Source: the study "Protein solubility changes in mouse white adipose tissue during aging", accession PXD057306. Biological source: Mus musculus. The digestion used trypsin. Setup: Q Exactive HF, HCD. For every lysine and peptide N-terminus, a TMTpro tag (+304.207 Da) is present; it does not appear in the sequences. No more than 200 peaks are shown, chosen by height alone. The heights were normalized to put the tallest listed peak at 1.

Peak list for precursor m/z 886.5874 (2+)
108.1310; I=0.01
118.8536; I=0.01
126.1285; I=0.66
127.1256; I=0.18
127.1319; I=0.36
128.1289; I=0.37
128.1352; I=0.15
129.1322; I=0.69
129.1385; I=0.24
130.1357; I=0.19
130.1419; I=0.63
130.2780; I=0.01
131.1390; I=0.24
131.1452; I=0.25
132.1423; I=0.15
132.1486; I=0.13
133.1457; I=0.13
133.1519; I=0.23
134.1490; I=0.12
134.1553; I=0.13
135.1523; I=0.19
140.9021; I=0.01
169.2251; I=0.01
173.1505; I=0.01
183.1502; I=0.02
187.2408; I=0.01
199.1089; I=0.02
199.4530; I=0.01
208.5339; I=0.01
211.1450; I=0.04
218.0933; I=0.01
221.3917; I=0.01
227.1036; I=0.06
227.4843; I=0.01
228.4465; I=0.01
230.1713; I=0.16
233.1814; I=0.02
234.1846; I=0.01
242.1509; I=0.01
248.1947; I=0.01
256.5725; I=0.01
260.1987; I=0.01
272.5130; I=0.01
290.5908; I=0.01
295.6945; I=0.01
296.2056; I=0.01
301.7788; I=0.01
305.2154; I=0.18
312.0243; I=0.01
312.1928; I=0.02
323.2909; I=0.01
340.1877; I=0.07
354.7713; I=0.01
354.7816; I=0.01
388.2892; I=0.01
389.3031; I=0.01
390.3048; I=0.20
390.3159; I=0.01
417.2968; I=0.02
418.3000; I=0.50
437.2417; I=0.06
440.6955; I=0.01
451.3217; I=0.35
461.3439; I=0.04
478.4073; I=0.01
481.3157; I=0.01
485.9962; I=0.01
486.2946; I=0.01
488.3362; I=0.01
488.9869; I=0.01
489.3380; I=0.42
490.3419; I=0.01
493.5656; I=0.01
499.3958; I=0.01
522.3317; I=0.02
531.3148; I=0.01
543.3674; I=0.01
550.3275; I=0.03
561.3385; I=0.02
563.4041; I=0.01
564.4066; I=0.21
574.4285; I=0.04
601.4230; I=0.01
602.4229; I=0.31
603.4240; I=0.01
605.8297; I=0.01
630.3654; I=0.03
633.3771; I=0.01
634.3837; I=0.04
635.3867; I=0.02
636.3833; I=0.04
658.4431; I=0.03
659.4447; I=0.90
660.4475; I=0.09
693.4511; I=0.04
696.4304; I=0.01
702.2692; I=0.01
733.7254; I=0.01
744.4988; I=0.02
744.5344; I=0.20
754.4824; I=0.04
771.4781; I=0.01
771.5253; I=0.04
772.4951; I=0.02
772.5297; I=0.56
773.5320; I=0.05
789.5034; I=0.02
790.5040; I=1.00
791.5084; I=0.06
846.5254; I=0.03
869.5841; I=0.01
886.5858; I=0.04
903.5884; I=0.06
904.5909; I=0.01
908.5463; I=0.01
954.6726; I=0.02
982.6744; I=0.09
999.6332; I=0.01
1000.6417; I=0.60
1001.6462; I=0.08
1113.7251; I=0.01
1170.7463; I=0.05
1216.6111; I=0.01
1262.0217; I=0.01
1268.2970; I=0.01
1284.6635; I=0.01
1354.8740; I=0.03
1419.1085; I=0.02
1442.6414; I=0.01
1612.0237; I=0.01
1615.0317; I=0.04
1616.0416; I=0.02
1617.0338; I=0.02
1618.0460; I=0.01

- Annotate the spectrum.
  * 451.3217 = y1 +K
* 564.4066 = y2 +I
* 693.4511 = y3 +E
* 790.5040 = y4 +P
* 903.5884 = y5 +L
* 1000.6417 = y6 +P
* 1113.7251 = y7 +I
* 1170.7463 = y8 +G
* 1354.8740 = y10 +AL
* 418.3000 = b1 +I
* 489.3380 = b2 +A
* 602.4229 = b3 +L
* 659.4447 = b4 +G
* 772.5297 = b5 +I
* 869.5841 = b6 +P
* 982.6744 = b7 +L
* 772.4951 = y4-H2O
* 390.3048 = a1
* 461.3439 = a2
* 574.4285 = a3
* 744.5344 = a5
* 954.6726 = a7
* 886.5858 = parent++
* 183.1502 = internal IP-CO
* 199.1089 = internal PE-CO
* 211.1450 = internal IP
* 227.1036 = internal PE
* 242.1509 = internal ALG
* 340.1877 = internal LPE
* 437.2417 = internal PLPE
* 550.3275 = internal PLPEI
* 305.2154 = cleaved tag
* 126.1285 = tag reporter
* 127.1256 = tag reporter
* 127.1319 = tag reporter
* 128.1289 = tag reporter
* 128.1352 = tag reporter
* 129.1322 = tag reporter
* 129.1385 = tag reporter
* 130.1357 = tag reporter
* 130.1419 = tag reporter
* 131.1390 = tag reporter
* 131.1452 = tag reporter
* 132.1423 = tag reporter
* 132.1486 = tag reporter
* 133.1457 = tag reporter
* 133.1519 = tag reporter
* 134.1490 = tag reporter
* 134.1553 = tag reporter
* 135.1523 = tag reporter
* 490.3419 = b2 isotope
* 603.4240 = b3 isotope
* 660.4475 = b4 isotope
* 773.5320 = b5 isotope
* 791.5084 = y4 isotope
* 904.5909 = y5 isotope
* 1001.6462 = y6 isotope

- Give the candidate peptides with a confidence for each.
  1. IALGIPLPEIK | 99%

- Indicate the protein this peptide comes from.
  Carbamoyl-phosphate synthase [ammonia], mitochondrial (Cps1, Q8C196), residues 741 to 751.